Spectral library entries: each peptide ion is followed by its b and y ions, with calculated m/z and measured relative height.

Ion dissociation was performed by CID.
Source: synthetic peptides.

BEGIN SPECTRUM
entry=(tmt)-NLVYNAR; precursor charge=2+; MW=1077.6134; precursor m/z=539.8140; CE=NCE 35
175.12	17.0 [y1]
246.16	5.0 [y2]
344.21	40.0 [b1]
360.20	6.0 [y3]
457.30	52.0 [b2]
523.26	30.0 [y4]
556.37	100.0 [b3]
622.33	36.0 [y5]
719.43	51.0 [b4]
735.41	43.0 [y6]
833.47	51.0 [b5]
904.51	39.0 [b6]
END SPECTRUM

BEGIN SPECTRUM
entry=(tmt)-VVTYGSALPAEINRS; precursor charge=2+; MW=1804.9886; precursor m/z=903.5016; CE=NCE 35
329.24	33.0 [b1]
376.19	3.0 [y3]
428.31	34.0 [b2]
485.77	2.0 [y9++]
489.28	21.0 [y4]
529.35	32.0 [b3]
557.80	1.0 [y11++]
618.32	4.0 [y5]
639.33	2.0 [y12++]
689.36	6.0 [y6]
692.42	23.0 [b4]
739.39	1.0 [y14++]
749.44	24.0 [b5]
786.41	99.0 [y7]
836.47	36.0 [b6]
850.98	36.0 [b14++]
907.51	40.0 [b7]
970.53	23.0 [y9]
1020.59	100.0 [b8]
1057.56	25.0 [y10]
1114.59	87.0 [y11]
1117.65	1.0 [b9]
1188.68	5.0 [b10]
1277.65	48.0 [y12]
1317.73	16.0 [b11]
1378.70	79.0 [y13]
1430.81	5.0 [b12]
1477.76	77.0 [y14]
1544.85	2.0 [b13]
END SPECTRUM

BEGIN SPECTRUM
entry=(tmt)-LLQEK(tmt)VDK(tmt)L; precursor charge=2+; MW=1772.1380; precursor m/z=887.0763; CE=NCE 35
343.25	9.0 [b1]
456.34	10.0 [b2]
489.36	82.0 [y2]
530.86	8.0 [y5++]
535.85	2.0 [b5++]
584.40	8.0 [b3]
585.39	3.0 [b6++]
595.38	2.0 [y6++]
604.39	9.0 [y3]
642.90	59.0 [b7++]
659.41	5.0 [y7++]
703.46	6.0 [y4]
713.44	13.0 [b4]
715.95	17.0 [y8++]
821.53	38.0 [b8++]
1060.71	14.0 [y5]
1070.70	10.0 [b5]
1169.77	10.0 [b6]
1189.76	9.0 [y6]
1284.79	100.0 [b7]
1317.81	8.0 [y7]
1430.90	11.0 [y8]
END SPECTRUM

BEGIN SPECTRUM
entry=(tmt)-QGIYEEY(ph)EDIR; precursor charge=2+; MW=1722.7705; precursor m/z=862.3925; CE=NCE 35
288.20	62.0 [y2]
358.23	11.0 [b1]
403.23	3.0 [y3]
415.25	10.0 [b2]
528.33	19.0 [b3]
691.40	12.0 [b4]
775.30	11.0 [y5]
820.44	19.0 [b5]
904.34	7.0 [y6]
949.48	15.0 [b6]
1192.51	4.0 [b7]
1196.45	17.0 [y8]
1309.53	3.0 [y9]
1321.56	6.0 [b8]
1366.56	13.0 [y10]
1436.58	100.0 [b9]
1549.67	8.0 [b10]
END SPECTRUM

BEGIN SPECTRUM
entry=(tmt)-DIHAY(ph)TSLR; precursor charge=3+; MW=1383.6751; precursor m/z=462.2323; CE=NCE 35
175.12	9.0 [y1]
288.20	3.0 [y2]
298.17	42.0 [b3++]
333.69	11.0 [b4++]
345.20	100.0 [b1]
375.24	7.0 [y3]
395.68	38.0 [y6++]
455.21	11.0 [b5++]
458.28	2.0 [b2]
476.28	24.0 [y4]
505.73	3.0 [b6++]
520.75	75.0 [y8++]
549.25	4.0 [b7++]
595.34	31.0 [b3]
605.79	2.0 [b8++]
666.38	1.0 [b4]
719.31	23.0 [y5]
790.35	48.0 [y6]
END SPECTRUM

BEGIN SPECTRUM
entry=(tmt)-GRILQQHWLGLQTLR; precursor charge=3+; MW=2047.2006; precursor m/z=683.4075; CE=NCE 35
222.15	2.1 [b2++]
278.69	1.1 [b3++]
287.19	2.1 [b1]
288.20	3.2 [y2]
315.70	1.1 [y5++]
335.23	2.1 [b4++]
344.21	2.1 [y6++]
389.25	5.3 [y3]
399.26	9.6 [b5++]
400.75	3.2 [y7++]
443.29	5.3 [b2]
463.29	27.7 [b6++]
493.79	2.1 [y8++]
517.31	56.4 [y4]
531.82	73.4 [b7++]
556.38	4.3 [b3]
562.32	12.8 [y9++]
624.86	86.2 [b8++]
626.35	16.0 [y10++]
630.39	22.3 [y5]
669.46	24.5 [b4]
687.41	24.5 [y6]
690.38	3.2 [y11++]
709.91	43.6 [b10++]
746.92	4.3 [y12++]
766.46	29.8 [b11++]
797.52	13.8 [b5]
800.50	100.0 [y7]
803.46	4.3 [y13++]
830.49	29.8 [b12++]
881.01	9.6 [b13++]
881.52	7.4 [y14++]
925.58	24.5 [b6]
937.55	38.3 [b14++]
986.58	70.2 [y8]
1062.64	13.8 [b7]
1123.64	14.9 [y9]
1251.70	4.3 [y10]
END SPECTRUM

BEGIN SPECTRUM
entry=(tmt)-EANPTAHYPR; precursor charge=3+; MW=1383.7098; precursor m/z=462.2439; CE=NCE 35
175.12	5.0 [y1]
272.17	19.0 [y2]
286.65	48.0 [y4++]
322.17	18.0 [y5++]
359.21	4.0 [b1]
372.69	2.0 [y6++]
421.22	40.0 [y7++]
430.25	10.0 [b2]
435.24	49.0 [y3]
475.75	23.0 [b7++]
513.76	2.0 [y9++]
544.29	100.0 [b3]
557.28	9.0 [b8++]
572.29	78.0 [y4]
605.81	3.0 [b9++]
643.33	74.0 [y5]
742.39	10.0 [b5]
744.38	9.0 [y6]
813.43	26.0 [b6]
841.43	3.0 [y7]
END SPECTRUM

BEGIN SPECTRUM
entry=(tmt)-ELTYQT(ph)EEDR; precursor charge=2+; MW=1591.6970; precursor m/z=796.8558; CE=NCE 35
290.15	39.0 [y2]
359.21	31.0 [b1]
419.19	23.0 [y3]
429.16	6.0 [y6++]
472.30	21.0 [b2]
548.23	100.0 [y4]
573.34	16.0 [b3]
617.75	1.0 [y9++]
729.25	5.0 [y5]
736.41	17.0 [b4]
857.30	2.0 [y6]
864.47	22.0 [b5]
1020.37	18.0 [y7]
1045.48	1.0 [b6]
1121.41	20.0 [y8]
1174.52	6.0 [b7]
1234.50	10.0 [y9]
1303.57	26.0 [b8]
1418.59	32.0 [b9]
END SPECTRUM